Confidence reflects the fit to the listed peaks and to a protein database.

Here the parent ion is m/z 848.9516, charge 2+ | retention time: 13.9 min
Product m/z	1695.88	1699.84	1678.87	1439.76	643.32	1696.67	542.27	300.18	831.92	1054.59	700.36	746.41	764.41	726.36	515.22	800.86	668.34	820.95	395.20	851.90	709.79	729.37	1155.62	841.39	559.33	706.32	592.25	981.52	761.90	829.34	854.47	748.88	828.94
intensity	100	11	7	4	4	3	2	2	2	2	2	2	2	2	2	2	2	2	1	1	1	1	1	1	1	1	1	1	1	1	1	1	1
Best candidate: KEHFTPGAIQLNDVK
Match confidence: probable
Mods: none | Chemical formula: C76H121N21O23 | Calculated mass: 1695.8944 Da | Cleavages seen: 6 of 14 | Species: Akkermansia muciniphila | Precursor neutral mass: 1695.889 Da
Ions assigned: 1054.59 is y10, 1155.62 is y11, 1439.76 is y13, 395.20 is b3, 542.27 is b4, 643.32 is b5, 981.52 is b9, 726.36 is b13²⁺

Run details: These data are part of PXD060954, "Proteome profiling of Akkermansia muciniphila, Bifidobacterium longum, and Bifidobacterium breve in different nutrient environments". Organism: Akkermansia muciniphila ATCC BAA-835. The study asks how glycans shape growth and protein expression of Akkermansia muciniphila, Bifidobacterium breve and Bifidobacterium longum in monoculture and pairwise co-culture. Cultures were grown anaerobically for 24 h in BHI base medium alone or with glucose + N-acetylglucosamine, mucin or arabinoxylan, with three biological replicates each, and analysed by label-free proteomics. Sample details: strain: ATCC BAA-835; treatment: monoculture; medium: BHI base medium; material: cell pellet; time: 24 h. The enzyme used for digestion was trypsin. The instrument was timsTOF Pro.